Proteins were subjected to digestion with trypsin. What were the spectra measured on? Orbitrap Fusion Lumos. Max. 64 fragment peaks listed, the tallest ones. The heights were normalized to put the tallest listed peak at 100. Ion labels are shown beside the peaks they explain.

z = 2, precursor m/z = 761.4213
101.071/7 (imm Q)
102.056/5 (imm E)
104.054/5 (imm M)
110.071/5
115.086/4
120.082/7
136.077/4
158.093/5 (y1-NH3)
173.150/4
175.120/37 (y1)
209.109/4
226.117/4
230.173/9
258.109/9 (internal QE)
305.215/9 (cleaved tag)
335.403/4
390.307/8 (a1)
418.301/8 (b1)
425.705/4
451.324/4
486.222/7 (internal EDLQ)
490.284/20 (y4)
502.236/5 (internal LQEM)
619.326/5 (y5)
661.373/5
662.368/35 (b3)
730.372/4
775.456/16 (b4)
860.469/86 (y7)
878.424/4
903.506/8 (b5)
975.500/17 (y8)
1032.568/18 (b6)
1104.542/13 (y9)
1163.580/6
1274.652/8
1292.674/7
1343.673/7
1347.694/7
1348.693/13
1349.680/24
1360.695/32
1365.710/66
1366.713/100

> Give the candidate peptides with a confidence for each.
(+304.21)-LEDLQEMLAR - 99%

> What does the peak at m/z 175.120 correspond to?
m/z 175.120: y1, the last residue (R), charge 1+.

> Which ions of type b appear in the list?
b1, b3, b4, b5 and b6.